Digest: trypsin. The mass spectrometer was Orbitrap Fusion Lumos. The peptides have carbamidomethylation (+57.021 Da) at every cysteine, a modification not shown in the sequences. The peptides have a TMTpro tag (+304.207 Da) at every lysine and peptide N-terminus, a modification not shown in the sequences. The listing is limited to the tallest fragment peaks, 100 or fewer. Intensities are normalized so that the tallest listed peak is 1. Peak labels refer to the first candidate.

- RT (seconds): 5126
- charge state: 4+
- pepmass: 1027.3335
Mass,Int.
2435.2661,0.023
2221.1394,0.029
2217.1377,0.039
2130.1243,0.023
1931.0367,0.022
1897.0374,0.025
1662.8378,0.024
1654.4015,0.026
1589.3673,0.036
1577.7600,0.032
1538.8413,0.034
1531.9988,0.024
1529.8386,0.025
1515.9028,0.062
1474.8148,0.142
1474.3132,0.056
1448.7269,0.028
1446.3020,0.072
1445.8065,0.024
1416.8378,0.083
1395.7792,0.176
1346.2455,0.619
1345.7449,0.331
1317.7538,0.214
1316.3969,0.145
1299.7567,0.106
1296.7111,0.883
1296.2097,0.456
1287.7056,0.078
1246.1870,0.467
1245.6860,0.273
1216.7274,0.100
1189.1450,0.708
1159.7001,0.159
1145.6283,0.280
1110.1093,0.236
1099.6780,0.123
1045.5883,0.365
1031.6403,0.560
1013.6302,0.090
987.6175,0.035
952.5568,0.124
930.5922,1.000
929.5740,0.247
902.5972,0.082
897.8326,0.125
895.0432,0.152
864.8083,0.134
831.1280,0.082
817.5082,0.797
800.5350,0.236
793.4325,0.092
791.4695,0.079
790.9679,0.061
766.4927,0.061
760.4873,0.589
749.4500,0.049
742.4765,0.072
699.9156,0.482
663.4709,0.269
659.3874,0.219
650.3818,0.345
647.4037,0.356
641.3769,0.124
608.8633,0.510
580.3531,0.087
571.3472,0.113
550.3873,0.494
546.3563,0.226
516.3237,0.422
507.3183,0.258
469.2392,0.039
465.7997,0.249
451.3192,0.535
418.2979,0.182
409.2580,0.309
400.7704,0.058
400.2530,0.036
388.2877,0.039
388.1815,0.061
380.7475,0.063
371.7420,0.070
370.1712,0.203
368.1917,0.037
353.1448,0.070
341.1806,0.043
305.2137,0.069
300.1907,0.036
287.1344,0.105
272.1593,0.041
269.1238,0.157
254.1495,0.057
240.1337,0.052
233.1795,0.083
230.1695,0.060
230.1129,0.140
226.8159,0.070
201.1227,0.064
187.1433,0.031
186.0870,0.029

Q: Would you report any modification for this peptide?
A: No reportable modification.

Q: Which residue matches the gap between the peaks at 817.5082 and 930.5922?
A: The residue mass of leucine or isoleucine (L/I) is 113.0841, which matches the gap of 113.0840.

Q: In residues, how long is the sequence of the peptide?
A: Length: 30 residues.

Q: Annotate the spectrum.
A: 186.09 = int(QG) | 201.12 = int(TV) | 230.11 = int(QT) | 254.15 = int(TLG-H2O) | 269.12 = int(TQG-H2O) | 272.16 = int(TLG) | 287.13 = int(TQG) | 300.19 = int(TVV) | 305.21 = cleaved tag | 388.18 = int(TQGT) | 400.77 = y4^2 | 418.30 = b1 | 451.32 = y1 | 546.36 = b2 | 550.39 = y2 | 647.40 = b3 | 663.47 = y3 | 742.48 = b4-H2O | 760.49 = b4 | 766.49 = y8^2 | 800.54 = y4 | 817.51 = b5 | 895.04 = y10^2 | 902.60 = a6 | 929.57 = y5 | 930.59 = b6 | 952.56 = y11^2 | 1013.63 = b7-H2O | 1031.64 = b7 | 1045.59 = y13^2 | 1099.68 = y7 | 1110.11 = y14^2 | 1145.63 = y15^2 | 1159.70 = b8 | 1189.15 = y16^2 | 1216.73 = b9 | 1245.69 = y17^2 | 1246.19 = y17^2 isotope | 1287.71 = y18-NH3^2 | 1296.21 = y18^2 | 1296.71 = y18^2 isotope | 1299.76 = b10-H2O | 1345.74 = y19^2 | 1346.25 = y19^2 isotope | 1416.84 = b11 | 1445.81 = y21^2 | 1446.30 = y21^2 isotope | 1474.31 = y22^2 | 1474.81 = y22^2 isotope | 1515.90 = b12 | 1529.84 = y23-NH3^2 | 1589.37 = b25^2

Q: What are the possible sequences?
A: LQTLGLTQGTVVTISAEGEDEQKAVEHLVK
P(correct): 99%
Other candidates: none found

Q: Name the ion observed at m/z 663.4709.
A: m/z 663.4709 is identified as y3, representing the last 3 residues (LVK), charge 1+.

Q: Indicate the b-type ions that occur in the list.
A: b1, b2, b3, b4, b5, b6, b7, b8, b9, b11, b12 and b25.